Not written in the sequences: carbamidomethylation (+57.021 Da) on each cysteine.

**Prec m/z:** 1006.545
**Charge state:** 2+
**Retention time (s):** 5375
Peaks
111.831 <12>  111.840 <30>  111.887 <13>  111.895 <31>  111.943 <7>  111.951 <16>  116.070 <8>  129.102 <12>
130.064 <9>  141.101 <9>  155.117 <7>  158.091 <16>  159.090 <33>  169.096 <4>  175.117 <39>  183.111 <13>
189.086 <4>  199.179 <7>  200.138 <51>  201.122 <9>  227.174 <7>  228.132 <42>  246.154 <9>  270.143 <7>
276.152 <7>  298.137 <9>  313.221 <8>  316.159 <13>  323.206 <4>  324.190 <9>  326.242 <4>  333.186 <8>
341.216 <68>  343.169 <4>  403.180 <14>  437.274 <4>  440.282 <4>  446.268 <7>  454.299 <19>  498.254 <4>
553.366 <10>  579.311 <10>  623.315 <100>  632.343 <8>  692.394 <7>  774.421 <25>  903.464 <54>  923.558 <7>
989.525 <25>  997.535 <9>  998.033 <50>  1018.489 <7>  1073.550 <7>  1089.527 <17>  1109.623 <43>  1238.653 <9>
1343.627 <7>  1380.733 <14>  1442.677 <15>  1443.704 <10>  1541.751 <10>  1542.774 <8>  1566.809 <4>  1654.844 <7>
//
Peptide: NLLLVVDRADEAAWLSAR, probability 99%
PTMs: none | Elemental formula: C89H146N26O27 | Calculated mass: 2011.0851 Da | Intensity explained: 74% | Taxon: Streptomyces coelicolor | Observed mass: 2011.075 Da
Marked peaks:
mz,ion
623.32,y11++
341.22,b3+
903.46,y8+
200.14,a2+
998.03,p-NH3++
1109.62,b10+
228.13,b2+
175.12,y1+
159.09,imm. W
774.42,y7+
454.30,b4+
1089.53,y10+
158.09,y1-NH3+
1442.68,y13-NH3+
1380.73,b13+
316.16,y3-NH3+
183.11,int LS-H2O
1541.75,y14-NH3+
553.37,b5+
201.12,int LS
1238.65,b11+
324.19,b3-NH3+
997.54,p-H2O++
246.15,y2+
313.22,a3+
333.19,y3+
632.34,y5+
227.17,int LL
923.56,b8+
1654.84,y15-NH3+
1018.49,y9+
1343.63,y12-NH3+
446.27,y4+
199.18,int LL-CO
1566.81,b14+
343.17,int DRA
326.24,int LLV
323.21,b3-H2O+
437.27,b4-NH3+

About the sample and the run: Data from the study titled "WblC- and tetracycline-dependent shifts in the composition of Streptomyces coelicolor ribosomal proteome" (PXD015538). Sample source (organism): Streptomyces coelicolor A3(2). Conditions of this sample: strain: A3(2); material: 70S ribosome fraction; genotype: wild type; treatment: untreated. The digest was prepared with trypsin. How were the spectra acquired? On Q Exactive, using HCD.